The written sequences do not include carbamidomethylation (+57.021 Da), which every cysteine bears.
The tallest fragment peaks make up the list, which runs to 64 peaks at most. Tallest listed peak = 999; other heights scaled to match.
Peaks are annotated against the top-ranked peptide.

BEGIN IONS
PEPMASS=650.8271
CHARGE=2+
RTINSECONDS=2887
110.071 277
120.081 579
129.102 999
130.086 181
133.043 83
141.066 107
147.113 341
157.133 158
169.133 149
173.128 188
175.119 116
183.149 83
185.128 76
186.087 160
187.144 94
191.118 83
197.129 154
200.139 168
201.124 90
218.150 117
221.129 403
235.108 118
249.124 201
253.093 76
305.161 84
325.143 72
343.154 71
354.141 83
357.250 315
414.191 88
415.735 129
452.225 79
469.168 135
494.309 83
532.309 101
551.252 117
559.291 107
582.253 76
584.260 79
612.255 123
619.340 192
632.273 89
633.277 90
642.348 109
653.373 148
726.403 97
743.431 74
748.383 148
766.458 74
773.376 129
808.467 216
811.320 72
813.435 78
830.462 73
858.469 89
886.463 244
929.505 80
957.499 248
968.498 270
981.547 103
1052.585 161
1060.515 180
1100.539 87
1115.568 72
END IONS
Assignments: 147.113 (y1) | 357.250 (y3) | 494.309 (y4) | 808.467 (y7) | 968.498 (y8) | 1115.568 (y9) | 186.087 (b3) | 129.102 (y1-H2O) | 130.086 (y1-NH3) | 452.225 (int. SNLH) | 110.071 (H immonium) | 120.081 (F immonium) | 133.043 (C(cam) immonium)
Potential peptides:
1) GGAFCSNLHPIK | very strong
Modified residues: only the fixed ones; Formula: C57H89N17O16S; Bond coverage: 6 of 11

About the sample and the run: Enzymatic digestion was performed using trypsin. Measured on Orbitrap Exploris 480 (HCD).